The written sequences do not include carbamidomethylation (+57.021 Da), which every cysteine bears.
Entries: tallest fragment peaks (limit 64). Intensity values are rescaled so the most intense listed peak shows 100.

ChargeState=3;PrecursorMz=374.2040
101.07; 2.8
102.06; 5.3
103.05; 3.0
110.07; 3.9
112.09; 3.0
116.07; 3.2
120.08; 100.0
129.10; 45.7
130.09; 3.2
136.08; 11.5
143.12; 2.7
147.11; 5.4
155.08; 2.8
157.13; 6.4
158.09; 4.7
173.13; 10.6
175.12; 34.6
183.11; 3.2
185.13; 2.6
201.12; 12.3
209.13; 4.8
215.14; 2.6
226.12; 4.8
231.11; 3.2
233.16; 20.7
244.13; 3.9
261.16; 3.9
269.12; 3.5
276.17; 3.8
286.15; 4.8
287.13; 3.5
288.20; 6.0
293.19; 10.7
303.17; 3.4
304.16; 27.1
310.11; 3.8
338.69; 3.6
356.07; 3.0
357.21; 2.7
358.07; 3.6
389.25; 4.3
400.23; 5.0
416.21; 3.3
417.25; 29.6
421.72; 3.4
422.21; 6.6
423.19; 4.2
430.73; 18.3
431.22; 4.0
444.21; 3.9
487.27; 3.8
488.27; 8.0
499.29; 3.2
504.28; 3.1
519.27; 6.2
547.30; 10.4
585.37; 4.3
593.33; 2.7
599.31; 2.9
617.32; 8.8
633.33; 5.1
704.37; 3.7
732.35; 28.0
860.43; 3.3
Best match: FIKDEALER (99%)
Mods: none; Molecular formula: C50H81N13O16; Calculated mass: 1119.5924 Da; Error: -2.0 ppm; Explained intensity: 62%; Backbone bonds with an ion: 8 of 8
Peak labels:
E immonium	102.06
R-NH3 immonium	112.09
F immonium	120.08
internal AL-CO	157.13
y1-NH3	158.09
y1	175.12
internal AL	185.13
y3^2	209.13
a2	233.16
b4-NH3^2	244.13
b2	261.16
y2-H2O	286.15
y2-NH3	287.13
y2	304.16
internal IKD	357.21
b3	389.25
y3	417.25
y7-H2O^2	421.72
y7-NH3^2	422.21
y7^2	430.73
internal KDEA	444.21
y8^2	487.27
b4	504.28
y5-H2O	599.31
y5	617.32
b5	633.33
b6	704.37
y6	732.35

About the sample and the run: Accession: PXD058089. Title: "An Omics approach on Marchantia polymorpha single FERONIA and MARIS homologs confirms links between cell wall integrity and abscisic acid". Source species: Marchantia polymorpha. Conditions of this sample: run type: fraction series; material: thallus with rhizoids; pooled conditions: Tak-1, Tak-2, Mpfer-1, Mpmri-1; extract: strong cation exchange fractionation; fraction: SCX fraction 8. The proteins were cleaved with trypsin. Acquisition details: instrument Q Exactive Plus, fragmentation HCD.